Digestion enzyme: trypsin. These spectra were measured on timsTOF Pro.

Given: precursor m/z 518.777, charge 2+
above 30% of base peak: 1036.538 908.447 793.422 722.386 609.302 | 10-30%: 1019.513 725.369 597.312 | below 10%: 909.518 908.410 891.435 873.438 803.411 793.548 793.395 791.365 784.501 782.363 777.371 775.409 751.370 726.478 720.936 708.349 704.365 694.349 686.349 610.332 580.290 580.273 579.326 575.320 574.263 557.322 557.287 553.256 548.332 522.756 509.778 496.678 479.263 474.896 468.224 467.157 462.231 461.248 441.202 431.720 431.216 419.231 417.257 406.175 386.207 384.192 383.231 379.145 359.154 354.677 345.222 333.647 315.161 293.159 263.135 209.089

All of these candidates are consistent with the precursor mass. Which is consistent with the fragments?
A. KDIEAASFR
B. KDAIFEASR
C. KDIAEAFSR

B fits best. b and y ions with a match: 4 for A, 9 for B and 6 for C.

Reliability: confident, 99%
Fragment assignments: 462.231: y4, 609.302: y5, 722.386: y6, 793.422: y7, 908.447: y8, 575.320: b5, 704.365: b6, 775.409: b7, 431.720: b8++, 686.349: b6-H2O, 509.778: prec-H2O++, 1036.538: prec